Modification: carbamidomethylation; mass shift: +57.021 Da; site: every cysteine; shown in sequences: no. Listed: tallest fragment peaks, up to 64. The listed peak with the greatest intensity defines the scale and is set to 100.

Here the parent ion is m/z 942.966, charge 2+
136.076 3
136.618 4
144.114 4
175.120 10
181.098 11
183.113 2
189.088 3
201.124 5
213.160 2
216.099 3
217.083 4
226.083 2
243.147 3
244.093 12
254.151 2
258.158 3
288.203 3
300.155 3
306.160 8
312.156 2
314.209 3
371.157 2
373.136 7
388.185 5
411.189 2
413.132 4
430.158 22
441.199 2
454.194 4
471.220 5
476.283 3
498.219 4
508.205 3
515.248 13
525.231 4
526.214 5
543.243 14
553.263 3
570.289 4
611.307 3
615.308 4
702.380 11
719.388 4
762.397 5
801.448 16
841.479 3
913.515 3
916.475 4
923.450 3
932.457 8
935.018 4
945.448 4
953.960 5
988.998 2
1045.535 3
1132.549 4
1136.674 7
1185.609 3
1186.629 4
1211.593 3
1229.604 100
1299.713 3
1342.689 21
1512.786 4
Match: NEEGIIPSEDVPELTSR
How sure: near certain
Modifications: none | Monoisotopic mass: 1883.9113 Da | Matched intensity: 67%
Peak identities: 175.12 [y_1]; 189.09 [internal TS]; 216.10 [a_2]; 217.08 [internal SE]; 226.08 [b_2-H2O]; 244.09 [b_2]; 300.16 [internal EGI]; 312.16 [internal DVP]; 373.14 [b_3]; 413.13 [b_4-NH3]; 430.16 [b_4]; 441.20 [internal EDVP]; 476.28 [y_4]; 515.25 [a_5]; 525.23 [b_5-H2O]; 526.21 [b_5-NH3]; 543.24 [b_5]; 615.31 [y_11^2]; 702.38 [y_6]; 719.39 [y_13-H2O^2]; 801.45 [y_7]; 916.48 [y_8]; 1132.55 [y_10]; 1211.59 [y_11-H2O]; 1229.60 [y_11]; 1342.69 [y_12]; 1512.79 [y_14]

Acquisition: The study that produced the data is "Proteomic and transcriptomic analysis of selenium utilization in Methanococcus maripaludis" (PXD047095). Sample from Methanococcus maripaludis. Sample conditions: strain: JJ (DSM 2067); genome: CP026606; material: cells; medium: McSe medium. Protease used: trypsin. These are HCD spectra acquired on Q Exactive.